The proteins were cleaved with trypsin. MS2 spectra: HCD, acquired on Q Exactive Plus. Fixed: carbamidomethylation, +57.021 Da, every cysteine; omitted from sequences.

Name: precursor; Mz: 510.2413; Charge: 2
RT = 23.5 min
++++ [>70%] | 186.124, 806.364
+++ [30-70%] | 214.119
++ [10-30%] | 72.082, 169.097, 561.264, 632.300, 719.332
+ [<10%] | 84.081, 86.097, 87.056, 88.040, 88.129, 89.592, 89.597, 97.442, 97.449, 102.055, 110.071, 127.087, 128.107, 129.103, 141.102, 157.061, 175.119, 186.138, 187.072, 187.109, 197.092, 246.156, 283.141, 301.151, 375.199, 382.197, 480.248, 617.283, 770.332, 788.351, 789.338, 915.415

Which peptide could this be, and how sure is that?
NVSSAGEEAR
Estimated probability: 99%

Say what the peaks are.
- 72.08: Imm-V
- 87.06: a1+
- 102.06: Imm-E
- 169.10: int(VS-H2O)
- 175.12: y1+
- 186.12: a2+
- 187.07: int(GE)
- 187.11: int(VS)
- 197.09: b2-NH3+
- 214.12: b2+
- 246.16: y2+
- 283.14: b3-H2O+
- 301.15: b3+
- 375.20: y3+
- 561.26: y5+
- 632.30: y6+
- 719.33: y7+
- 788.35: y8-H2O+
- 789.34: y8-NH3+
- 806.36: y8+

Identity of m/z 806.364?
The ion observed at m/z 806.364 is y8+. It represents the last 8 residues (SSAGEEAR), charge 1+.

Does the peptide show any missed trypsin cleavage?
The peptide contains none.

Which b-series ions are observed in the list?
b2 and b3.

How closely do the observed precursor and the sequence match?
Calculated m/z 510.2413 implies an error of +0.1 ppm.